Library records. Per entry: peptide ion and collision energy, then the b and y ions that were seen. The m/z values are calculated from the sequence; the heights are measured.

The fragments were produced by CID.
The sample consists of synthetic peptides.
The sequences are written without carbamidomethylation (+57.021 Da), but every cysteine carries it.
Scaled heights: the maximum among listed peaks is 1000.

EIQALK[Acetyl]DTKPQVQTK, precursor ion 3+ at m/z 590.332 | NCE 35
BEGIN PEAKS
[700.399,1000] (y6)
[607.841,550] (y10^2)
[664.383,310] (y11^2)
[763.930,250] (y13^2)
[522.788,230] (y9^2)
[350.703,150] (y6^2)
[583.824,130] (b10^2)
[535.298,70] (b9^2)
[414.751,60] (y7^2)
[243.134,50] (b2)
[465.274,40] (y8^2)
[725.419,40] (b6)
[555.314,30] (b5)
[442.230,20] (b4)
[475.287,20] (y4)
[941.494,20] (b8)
[371.193,10] (b3)
[603.346,10] (y5)
[647.854,10] (b11^2)
END PEAKS

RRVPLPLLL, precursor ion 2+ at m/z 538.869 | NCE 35
BEGIN PEAKS
[473.321,1000] (b8^2)
[416.779,770] (b7^2)
[455.323,240] (y4)
[360.237,190] (b6^2)
[245.186,180] (y2)
[622.415,120] (b5)
[311.711,110] (b5^2)
[832.552,110] (b7)
[665.460,60] (y6)
[764.528,60] (y7)
[313.210,50] (b2)
[412.278,50] (b3)
[255.169,40] (b4^2)
[920.629,40] (y8)
[945.636,40] (b8)
[460.818,30] (y8^2)
[509.331,20] (b4)
[719.468,20] (b6)
[358.270,10] (y3)
[568.407,10] (y5)
END PEAKS

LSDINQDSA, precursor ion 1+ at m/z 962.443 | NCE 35
BEGIN PEAKS
[786.363,1000] (b7)
[873.395,740] (b8)
[671.336,550] (b6)
[534.215,540] (y5)
[543.277,240] (b5)
[762.326,170] (y7)
[420.173,100] (y4)
[647.299,100] (y6)
[429.234,60] (b4)
[849.358,60] (y8)
[316.150,50] (b3)
END PEAKS

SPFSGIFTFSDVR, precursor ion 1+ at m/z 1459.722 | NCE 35
BEGIN PEAKS
[1275.637,1000] (y11)
[1128.568,330] (y10)
[1186.542,270] (b11)
[984.515,120] (y8)
[1041.536,120] (y9)
[1285.610,110] (b12)
[589.298,80] (b6)
[736.366,70] (b7)
[837.414,70] (b8)
[871.431,60] (y7)
[1372.690,60] (y12)
[623.315,40] (y5)
[724.362,40] (y6)
[476.214,30] (b5)
[1071.515,30] (b10)
END PEAKS

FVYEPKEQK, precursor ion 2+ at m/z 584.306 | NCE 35
BEGIN PEAKS
[921.468,1000] (y7)
[461.237,860] (y7^2)
[629.362,810] (y5)
[893.440,360] (b7)
[247.144,250] (b2)
[758.404,250] (y6)
[511.253,230] (b8^2)
[275.171,140] (y2)
[410.207,130] (b3)
[539.250,130] (b4)
[1021.499,80] (b8)
[404.214,30] (y3)
[315.184,20] (y5^2)
[532.309,20] (y4)
[764.398,10] (b6)
[1020.536,10] (y8)
END PEAKS

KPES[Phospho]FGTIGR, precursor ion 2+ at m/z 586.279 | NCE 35
BEGIN PEAKS
[817.360,1000] (y7)
[226.155,740] (b2)
[473.705,700] (y8^2)
[522.196,580] (b4)
[650.362,510] (y6)
[946.403,500] (y8)
[503.294,420] (y5)
[232.140,190] (y2)
[1043.456,190] (y9)
[345.224,160] (y3)
[355.198,150] (b3)
[446.272,100] (y4)
[940.418,80] (b8)
[669.264,70] (b5)
[997.439,50] (b9)
[726.286,30] (b6)
[827.333,30] (b7)
[175.119,20] (y1)
[499.223,20] (b9^2)
[414.170,10] (b7^2)
END PEAKS

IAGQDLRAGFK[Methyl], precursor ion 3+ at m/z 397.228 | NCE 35
BEGIN PEAKS
[503.277,1000] (y9^2)
[538.796,610] (y10^2)
[353.224,450] (y6^2)
[485.235,110] (b5)
[185.128,90] (b2)
[410.737,10] (y7^2)
[474.767,10] (y8^2)
END PEAKS

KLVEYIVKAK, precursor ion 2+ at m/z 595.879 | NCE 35
BEGIN PEAKS
[949.572,1000] (y8)
[1062.656,730] (y9)
[531.832,670] (y9^2)
[850.503,560] (y7)
[721.461,420] (y6)
[845.513,390] (b7)
[1044.645,310] (b9)
[973.608,280] (b8)
[522.826,270] (b9^2)
[558.397,220] (y5)
[746.445,170] (b6)
[445.313,150] (y4)
[218.150,130] (y2)
[346.245,130] (y3)
[341.255,110] (b3)
[470.297,110] (b4)
[633.361,110] (b5)
[242.186,100] (b2)
[475.289,90] (y8^2)
[425.755,30] (y7^2)
[487.308,20] (b8^2)
END PEAKS

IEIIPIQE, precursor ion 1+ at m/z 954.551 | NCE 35
BEGIN PEAKS
[486.256,1000] (y4)
[807.497,140] (b7)
[599.340,80] (y5)
[679.439,70] (b6)
[469.302,50] (b4)
[566.355,50] (b5)
[712.424,30] (y6)
[276.119,20] (y2)
[356.218,20] (b3)
END PEAKS

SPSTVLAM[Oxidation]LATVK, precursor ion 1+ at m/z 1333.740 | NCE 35
BEGIN PEAKS
[987.518,1000] (b10)
[916.481,633] (b9)
[1187.634,633] (b12)
[1149.655,500] (y11)
[1088.566,433] (b11)
[585.324,333] (b6)
[862.507,300] (y8)
[656.361,267] (b7)
[531.350,233] (y5)
[749.423,233] (y7)
[803.397,233] (b8)
[1062.623,233] (y10)
[678.385,200] (y6)
[1246.708,133] (y12)
[472.240,67] (b5)
[961.575,67] (y9)
[418.266,33] (y4)
END PEAKS

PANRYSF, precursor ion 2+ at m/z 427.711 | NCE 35
BEGIN PEAKS
[686.326,1000] (y5)
[345.172,670] (b6^2)
[757.363,650] (y6)
[689.337,470] (b6)
[166.086,360] (y1)
[602.305,250] (b5)
[169.097,210] (b2)
[253.118,200] (y2)
[439.241,130] (b4)
[301.656,120] (b5^2)
[416.182,100] (y3)
[572.283,90] (y4)
[220.124,30] (b4^2)
[283.140,30] (b3)
[379.185,30] (y6^2)
END PEAKS

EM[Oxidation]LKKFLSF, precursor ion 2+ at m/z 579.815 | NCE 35
BEGIN PEAKS
[253.118,1000] (y2)
[515.294,833] (y8^2)
[497.276,750] (b8^2)
[641.366,667] (y5)
[882.545,583] (y7)
[906.512,583] (b7)
[769.461,500] (y6)
[441.776,333] (y7^2)
[277.085,250] (b2)
[513.271,167] (y4)
[366.202,83] (y3)
[390.169,83] (b3)
[397.217,83] (b6^2)
[453.760,83] (b7^2)
[646.359,83] (b5)
[793.428,83] (b6)
[993.544,83] (b8)
END PEAKS

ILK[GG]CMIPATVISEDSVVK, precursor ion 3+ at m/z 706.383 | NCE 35
BEGIN PEAKS
[622.840,1000] (y12^2)
[876.467,790] (y8)
[763.383,770] (y7)
[873.469,760] (b6)
[621.341,740] (b10^2)
[677.883,520] (b11^2)
[676.351,440] (y6)
[986.018,400] (b17^2)
[945.987,330] (y16^2)
[760.384,300] (b5)
[721.399,230] (b12^2)
[679.382,220] (y13^2)
[538.795,180] (y10^2)
[843.434,170] (b14^2)
[437.238,150] (b6^2)
[571.807,150] (b9^2)
[547.309,140] (y5)
[975.536,120] (y9)
[1041.558,120] (b8)
[1244.673,120] (y12)
[629.344,110] (b4)
[886.950,100] (b15^2)
[521.283,90] (b8^2)
[785.920,90] (b13^2)
[824.918,80] (y15^2)
[1076.583,80] (y10)
[438.737,70] (y8^2)
[469.313,70] (b3)
[432.282,60] (y4)
[488.271,60] (y9^2)
[1241.674,60] (b10)
[246.181,50] (y2)
[1142.606,50] (b9)
[744.903,40] (y14^2)
[227.175,30] (b2)
[574.314,30] (y11^2)
[1002.529,30] (y17^2)
[1147.620,30] (y11)
[338.679,20] (y6^2)
[345.250,20] (y3)
[485.764,20] (b7^2)
[970.521,20] (b7)
[235.160,10] (b3^2)
[382.195,10] (y7^2)
END PEAKS